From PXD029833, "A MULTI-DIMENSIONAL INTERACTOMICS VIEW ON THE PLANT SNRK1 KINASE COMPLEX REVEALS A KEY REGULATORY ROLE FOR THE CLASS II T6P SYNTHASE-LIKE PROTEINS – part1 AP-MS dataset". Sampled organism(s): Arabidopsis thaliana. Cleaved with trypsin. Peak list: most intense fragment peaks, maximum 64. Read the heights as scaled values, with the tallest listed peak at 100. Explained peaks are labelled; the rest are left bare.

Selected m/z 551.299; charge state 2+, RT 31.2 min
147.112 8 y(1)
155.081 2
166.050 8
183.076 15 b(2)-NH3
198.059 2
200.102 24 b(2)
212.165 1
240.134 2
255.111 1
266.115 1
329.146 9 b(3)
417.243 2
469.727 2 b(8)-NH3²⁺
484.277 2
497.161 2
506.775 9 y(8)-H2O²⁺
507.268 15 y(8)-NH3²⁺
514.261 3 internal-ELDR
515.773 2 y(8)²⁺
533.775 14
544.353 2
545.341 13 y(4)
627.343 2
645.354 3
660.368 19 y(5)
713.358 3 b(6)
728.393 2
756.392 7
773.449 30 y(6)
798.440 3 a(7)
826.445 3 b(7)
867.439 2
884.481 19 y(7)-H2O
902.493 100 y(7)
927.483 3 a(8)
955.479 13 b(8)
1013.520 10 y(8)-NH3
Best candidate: AQELDRLEK
Certainty: 99%
Competing matches: none found
PTMs: none; Elemental formula: C46H80N14O17; Theoretical neutral mass: 1100.5826 Da; Matched intensity: 84%; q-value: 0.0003; Residues the ladder does not order: none